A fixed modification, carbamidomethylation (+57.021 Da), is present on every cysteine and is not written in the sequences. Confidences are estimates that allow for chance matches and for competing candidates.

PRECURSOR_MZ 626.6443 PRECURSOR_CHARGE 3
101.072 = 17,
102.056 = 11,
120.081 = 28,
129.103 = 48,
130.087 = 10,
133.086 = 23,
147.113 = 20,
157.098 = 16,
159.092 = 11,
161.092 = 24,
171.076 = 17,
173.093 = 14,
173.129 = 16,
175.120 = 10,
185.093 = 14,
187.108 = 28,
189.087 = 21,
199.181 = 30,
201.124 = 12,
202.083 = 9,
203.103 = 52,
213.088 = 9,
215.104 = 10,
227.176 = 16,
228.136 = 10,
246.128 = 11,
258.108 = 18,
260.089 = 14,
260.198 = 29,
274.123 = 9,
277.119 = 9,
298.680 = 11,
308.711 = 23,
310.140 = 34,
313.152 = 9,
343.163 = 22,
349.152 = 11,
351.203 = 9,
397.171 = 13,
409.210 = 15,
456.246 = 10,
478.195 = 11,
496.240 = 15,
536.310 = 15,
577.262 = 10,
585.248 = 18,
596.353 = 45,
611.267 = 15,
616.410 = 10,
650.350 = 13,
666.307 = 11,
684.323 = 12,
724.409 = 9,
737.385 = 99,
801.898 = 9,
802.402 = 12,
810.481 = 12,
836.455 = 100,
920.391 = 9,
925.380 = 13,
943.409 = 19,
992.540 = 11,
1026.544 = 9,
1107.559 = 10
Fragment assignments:
y1	147.113
y2	260.198
y4	536.310
y5	650.350
y6	737.385
y7	836.455
y9	992.540
y10	1107.559
y15++	801.898
b2	189.087
b6	585.248
b7	684.323
b10	943.409
y1-H2O	129.103
y1-NH3	130.087
b2-H2O	171.076
b3-H2O	258.108
b7-H2O	666.307
b10-H2O	925.380
a2	161.092
int(GV)	157.098
int(SP)	185.093
int(VS)	187.108
int(SN)	202.083
int(PD)	213.088
int(DV)	215.104
int(SDG)	260.089
int(FE)	277.119
int(PPD)	310.140
int(SNF)	349.152
int(SPPD)	397.171
int(PPDV)	409.210
int(SNFE)	478.195
int(PPDVS)	496.240
int(PPDVSD)	611.267
imm. E	102.056
imm. F	120.081
y15++ iso1	802.402
Sequence: TSSPPDVSDGVVSNFELK, very high
Mods: none | Formula: C81H128N20O31 | Cleavages seen: 13 of 17 | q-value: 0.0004 | Stretches of unproven order: T1-S2, P4-D6, F15-E16

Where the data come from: The sample was prepared from Marchantia polymorpha. Enzymatic digestion was performed using trypsin. Instrument and fragmentation method: Q Exactive, HCD.